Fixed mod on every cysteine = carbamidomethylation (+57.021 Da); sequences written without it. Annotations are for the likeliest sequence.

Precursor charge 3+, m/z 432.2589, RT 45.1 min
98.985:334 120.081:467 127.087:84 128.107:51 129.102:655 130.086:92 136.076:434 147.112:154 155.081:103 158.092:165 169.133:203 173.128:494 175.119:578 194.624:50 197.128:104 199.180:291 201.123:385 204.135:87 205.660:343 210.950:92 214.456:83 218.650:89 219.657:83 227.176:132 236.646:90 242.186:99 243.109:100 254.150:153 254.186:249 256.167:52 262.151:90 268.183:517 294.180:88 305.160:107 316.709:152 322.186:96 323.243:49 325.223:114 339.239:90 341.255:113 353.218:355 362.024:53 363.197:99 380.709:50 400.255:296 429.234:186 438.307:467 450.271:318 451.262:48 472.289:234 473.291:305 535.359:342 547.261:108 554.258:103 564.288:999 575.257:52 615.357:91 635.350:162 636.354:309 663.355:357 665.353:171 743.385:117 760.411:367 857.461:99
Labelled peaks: 120.081 -> immonium F, 158.092 -> y1-NH3, 169.133 -> internal-VP-CO, 175.119 -> y1, 197.128 -> internal-VP, 219.657 -> b4(2+), 242.186 -> b2, 243.109 -> internal-NQ, 268.183 -> b5(2+), 294.180 -> internal-VPP, 305.160 -> y2-NH3, 316.709 -> b6(2+), 322.186 -> y2, 323.243 -> b3-H2O, 325.223 -> internal-KVP, 341.255 -> b3, 380.709 -> y6(2+), 429.234 -> y7(2+), 438.307 -> b4, 535.359 -> b5, 547.261 -> y4-NH3, 564.288 -> y4, 663.355 -> y5, 743.385 -> y6-NH3, 760.411 -> y6, 857.461 -> y7
Assignment: LKVPPPVNQFR
Probability correct: 99%
Competing matches: none
Calculated monoisotopic mass: 1293.7557 Da
Error: -0.7 ppm
Share of listed intensity explained: 46%
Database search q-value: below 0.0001
Protein's organism: Dreissena polymorpha
Precursor neutral mass: 1293.755 Da
Stretches of unproven order: L1-K2, N8-Q9

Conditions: Material from Dreissena polymorpha was analysed. The digest was prepared with trypsin. The instrument used was Q Exactive HF.